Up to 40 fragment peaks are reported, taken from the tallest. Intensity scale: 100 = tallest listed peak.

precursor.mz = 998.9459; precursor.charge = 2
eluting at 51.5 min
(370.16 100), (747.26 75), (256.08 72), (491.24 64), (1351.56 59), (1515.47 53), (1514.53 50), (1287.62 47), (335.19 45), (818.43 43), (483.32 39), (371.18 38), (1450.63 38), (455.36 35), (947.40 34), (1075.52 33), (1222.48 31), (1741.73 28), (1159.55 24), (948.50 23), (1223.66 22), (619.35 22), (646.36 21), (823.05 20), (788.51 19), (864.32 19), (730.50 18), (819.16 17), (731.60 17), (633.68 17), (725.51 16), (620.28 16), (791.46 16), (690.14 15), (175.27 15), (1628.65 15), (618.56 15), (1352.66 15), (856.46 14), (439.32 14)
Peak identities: 175.27 -> y1 +R, 335.19 -> y2 +C(+57.02), 491.24 -> y4 +GV, 619.35 -> y5 +Q, 690.14 -> y6 +A, 747.26 -> y7 +G, 818.43 -> y8 +A, 947.40 -> y9 +E, 1075.52 -> y10 +Q, 1222.48 -> y11 +M(+15.99), 1351.56 -> y12 +E, 1514.53 -> y13 +Y, 1741.73 -> y15 +NI, 256.08 -> b2 +(+26.02)-TQ, 370.16 -> b3 +N, 483.32 -> b4 +I, 646.36 -> b5 +Y, 948.50 -> y9 13C, 1223.66 -> y11 13C, 1352.66 -> y12 13C, 1515.47 -> y13 13C
Candidate: (+26.02)-TQNIYEM(+15.99)QEAGAQGVC(+57.02)R [good, 85%]
Mass error: -0.3 ppm
Intensity explained: 67%
Bonds covered: 14 of 16
Order not fixed by the main ion series: T1-Q2, G14-V15

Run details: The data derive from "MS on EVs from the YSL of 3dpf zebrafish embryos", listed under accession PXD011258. Biological source: Danio rerio. The sample: material: extracellular vesicles. Enzyme used for proteolysis: trypsin. Setup: LTQ Orbitrap, HCD. Fragment tolerance: 0.5 m/z.